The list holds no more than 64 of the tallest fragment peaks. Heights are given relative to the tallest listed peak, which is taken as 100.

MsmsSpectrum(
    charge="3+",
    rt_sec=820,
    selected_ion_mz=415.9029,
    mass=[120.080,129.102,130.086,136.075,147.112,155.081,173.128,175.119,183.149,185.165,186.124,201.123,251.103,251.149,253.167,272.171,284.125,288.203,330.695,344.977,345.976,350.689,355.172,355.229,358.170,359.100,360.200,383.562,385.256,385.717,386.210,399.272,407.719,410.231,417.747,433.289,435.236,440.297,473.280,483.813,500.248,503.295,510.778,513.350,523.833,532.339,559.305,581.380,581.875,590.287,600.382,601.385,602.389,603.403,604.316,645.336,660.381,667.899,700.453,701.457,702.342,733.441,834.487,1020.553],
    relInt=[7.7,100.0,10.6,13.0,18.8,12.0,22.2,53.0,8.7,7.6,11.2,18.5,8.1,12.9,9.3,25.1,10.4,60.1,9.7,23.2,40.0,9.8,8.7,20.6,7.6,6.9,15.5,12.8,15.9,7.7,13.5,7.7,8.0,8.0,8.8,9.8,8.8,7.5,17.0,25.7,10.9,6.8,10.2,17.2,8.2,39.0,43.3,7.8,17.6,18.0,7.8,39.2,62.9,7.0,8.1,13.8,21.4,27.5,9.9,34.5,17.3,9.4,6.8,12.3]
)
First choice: KPGETGYKIPR (prob. 99%)
PTMs: none | Chemical formula: C56H92N16O16 | Calculated monoisotopic mass: 1244.6877 Da | Matched intensity: 20% | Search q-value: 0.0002 | Residues the ladder does not order: G3-E4, G6-Y7
Annotated peaks:
y1 175.12
y10++ 559.31
y2 272.17
y4 513.35
y3 385.26
Imm-Y 136.08
y9 1020.55
y9++ 510.78
y6 733.44
y7++ 417.75
parent-NH3+++ 410.23
b7-H2O++ 358.17
y7 834.49

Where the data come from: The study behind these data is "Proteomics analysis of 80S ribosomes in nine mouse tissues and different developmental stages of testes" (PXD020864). organism=Mus musculus. Sample conditions: material: liver; time: adult; extract: 80S ribosome (monosome) proteins. Proteolysis: trypsin. Peptides were fragmented with HCD and the spectra were recorded on Orbitrap Fusion Lumos.